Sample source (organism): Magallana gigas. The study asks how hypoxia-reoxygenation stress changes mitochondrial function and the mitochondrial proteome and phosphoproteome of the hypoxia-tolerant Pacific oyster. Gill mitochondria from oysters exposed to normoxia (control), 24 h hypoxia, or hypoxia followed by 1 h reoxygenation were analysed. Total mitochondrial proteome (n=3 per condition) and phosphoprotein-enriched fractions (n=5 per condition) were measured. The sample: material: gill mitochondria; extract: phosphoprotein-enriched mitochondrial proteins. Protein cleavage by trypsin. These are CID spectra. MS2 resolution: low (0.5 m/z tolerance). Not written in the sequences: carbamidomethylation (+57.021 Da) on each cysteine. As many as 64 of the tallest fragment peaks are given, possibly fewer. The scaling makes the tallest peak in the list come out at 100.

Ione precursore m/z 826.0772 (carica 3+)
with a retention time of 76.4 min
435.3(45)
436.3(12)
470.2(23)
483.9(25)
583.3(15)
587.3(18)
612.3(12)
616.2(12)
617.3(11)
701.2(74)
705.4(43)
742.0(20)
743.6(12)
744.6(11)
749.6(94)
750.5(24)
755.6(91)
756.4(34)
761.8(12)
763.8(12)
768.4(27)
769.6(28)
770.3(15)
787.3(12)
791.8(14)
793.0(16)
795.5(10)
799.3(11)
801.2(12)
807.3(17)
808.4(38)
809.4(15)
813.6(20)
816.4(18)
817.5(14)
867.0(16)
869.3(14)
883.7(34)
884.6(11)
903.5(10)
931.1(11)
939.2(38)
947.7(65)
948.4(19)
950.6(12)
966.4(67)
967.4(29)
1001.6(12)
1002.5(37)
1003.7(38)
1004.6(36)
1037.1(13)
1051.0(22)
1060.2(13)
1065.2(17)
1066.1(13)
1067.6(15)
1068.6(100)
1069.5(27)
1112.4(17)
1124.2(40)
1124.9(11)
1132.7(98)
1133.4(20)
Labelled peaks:
* 768.4 = y6
* 869.3 = y7
* 435.3 = y7^2
* 966.4 = y8
* 483.9 = y8^2
* 612.3 = y10^2
* 705.4 = y12^2
* 761.8 = y13^2
* 883.7 = y15^2
* 947.7 = y16^2
* 1068.6 = y18^2
* 1132.7 = y19^2
* 470.2 = b4
* 583.3 = b5
* 1067.6 = b9
* 755.6 = y19^3 or b13^2
* 967.4 = y8 iso1
Peptide matches:
* VIQEIQDQIGEKEPTYENTNK, probability 99%
Elemental formula: C106H170N28O40
Error: -1.3 ppm
Share of listed intensity explained: 42%
Bond coverage: 11 of 20